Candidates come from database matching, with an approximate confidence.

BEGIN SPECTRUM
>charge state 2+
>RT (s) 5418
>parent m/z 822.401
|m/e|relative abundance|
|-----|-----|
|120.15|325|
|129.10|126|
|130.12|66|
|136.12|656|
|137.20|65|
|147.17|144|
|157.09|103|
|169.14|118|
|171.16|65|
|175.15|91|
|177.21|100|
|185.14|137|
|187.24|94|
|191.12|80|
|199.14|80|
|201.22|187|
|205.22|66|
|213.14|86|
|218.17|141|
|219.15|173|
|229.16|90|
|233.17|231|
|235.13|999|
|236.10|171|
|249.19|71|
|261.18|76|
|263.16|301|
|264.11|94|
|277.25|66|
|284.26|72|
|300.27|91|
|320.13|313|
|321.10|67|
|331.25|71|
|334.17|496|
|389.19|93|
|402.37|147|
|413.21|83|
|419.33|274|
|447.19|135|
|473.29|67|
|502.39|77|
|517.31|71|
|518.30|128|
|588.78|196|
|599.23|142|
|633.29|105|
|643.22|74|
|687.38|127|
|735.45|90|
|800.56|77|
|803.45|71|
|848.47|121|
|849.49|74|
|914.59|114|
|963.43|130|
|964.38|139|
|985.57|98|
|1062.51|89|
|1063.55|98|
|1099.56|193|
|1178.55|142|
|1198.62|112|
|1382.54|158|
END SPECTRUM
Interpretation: YVGFDVDLW(diox)DAIAK
Estimated probability: 0.90
Theoretical neutral mass: 1642.7879 Da; Explained intensity: 38%; Bonds covered: 11 of 13; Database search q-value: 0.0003
Fragment ions: a2 = 235.13, F immonium = 120.15, b3 = 320.13, b2 = 263.16, a9 = 1099.56, y2-NH3 = 201.22, y4 = 402.37, y1 = 147.17, y2 = 218.17, y8 = 963.43, y1-H2O = 129.10, y7 = 848.47, y6 = 735.45, y9 = 1062.51, y7 isotope = 849.49, y3 = 331.25, y5 = 517.31, y8-H2O++ = 473.29

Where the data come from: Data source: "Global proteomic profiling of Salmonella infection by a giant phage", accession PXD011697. The digest was prepared with trypsin. Analysis was carried out on Orbitrap Fusion Lumos. Fragment tolerance: 0.5 m/z.